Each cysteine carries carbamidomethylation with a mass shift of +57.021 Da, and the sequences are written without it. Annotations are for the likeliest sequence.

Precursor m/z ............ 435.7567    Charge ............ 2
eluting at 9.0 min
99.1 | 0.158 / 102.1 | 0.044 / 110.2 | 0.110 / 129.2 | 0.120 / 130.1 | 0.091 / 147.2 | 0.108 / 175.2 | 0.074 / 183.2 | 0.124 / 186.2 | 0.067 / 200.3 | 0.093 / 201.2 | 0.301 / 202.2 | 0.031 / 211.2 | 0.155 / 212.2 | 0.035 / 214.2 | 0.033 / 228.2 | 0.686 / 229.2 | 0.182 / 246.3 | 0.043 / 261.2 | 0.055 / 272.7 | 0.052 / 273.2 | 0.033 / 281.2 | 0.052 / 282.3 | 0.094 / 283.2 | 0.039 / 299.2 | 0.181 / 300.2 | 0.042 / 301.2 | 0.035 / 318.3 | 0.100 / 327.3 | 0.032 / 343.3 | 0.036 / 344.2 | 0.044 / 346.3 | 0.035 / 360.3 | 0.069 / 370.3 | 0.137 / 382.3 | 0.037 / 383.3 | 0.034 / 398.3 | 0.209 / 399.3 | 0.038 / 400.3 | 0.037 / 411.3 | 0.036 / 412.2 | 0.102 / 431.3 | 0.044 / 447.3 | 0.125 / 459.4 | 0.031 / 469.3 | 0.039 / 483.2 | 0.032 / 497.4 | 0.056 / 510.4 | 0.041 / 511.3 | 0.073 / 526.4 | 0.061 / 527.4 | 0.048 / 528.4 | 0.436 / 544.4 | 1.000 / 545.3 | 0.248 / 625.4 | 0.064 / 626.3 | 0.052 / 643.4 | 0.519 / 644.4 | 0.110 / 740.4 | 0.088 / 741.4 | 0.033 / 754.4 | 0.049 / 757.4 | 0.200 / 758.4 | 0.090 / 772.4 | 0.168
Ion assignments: y_1 +K (147.2); y_2 +V (246.3); y_3 +N (360.3); y_4 +S (447.3); y_5 +P (544.4); y_5++ (272.7); y_6 +V (643.4); y_7 +N (757.4); b_2 +IN (228.2); b_3 +V (327.3); b_5 +PS (511.3); y_1-H2O (129.2); y_3-NH3 (343.3); y_5-H2O (526.4); y_7-NH3 (740.4); y_7-H2O++ (370.3); b_2-NH3 (211.2); a_2 (200.3); a_3 (299.2); y_5 M+1 (545.3); y_6 M+1 (644.4); y_7-NH3 M+1 (741.4); y_7 M+1 (758.4)
Candidate: INVPSNVK, near certain, 99%
Modifications: none | Formula: C38H67N11O12 | Theoretical neutral mass: 869.4971 Da | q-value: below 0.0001 | Stretches of unproven order: none

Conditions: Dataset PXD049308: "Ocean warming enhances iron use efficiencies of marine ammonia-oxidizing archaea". Sample source (organism): Nitrosopumilus maritimus SCM1. Sample details: strain: SCM1; material: whole cells; medium: trace metal clean medium with 1 mM ammonia. Peptides were generated by digestion with trypsin. Spectra were acquired on Orbitrap Fusion. Low-resolution MS/MS; allow 0.5 m/z on fragment masses.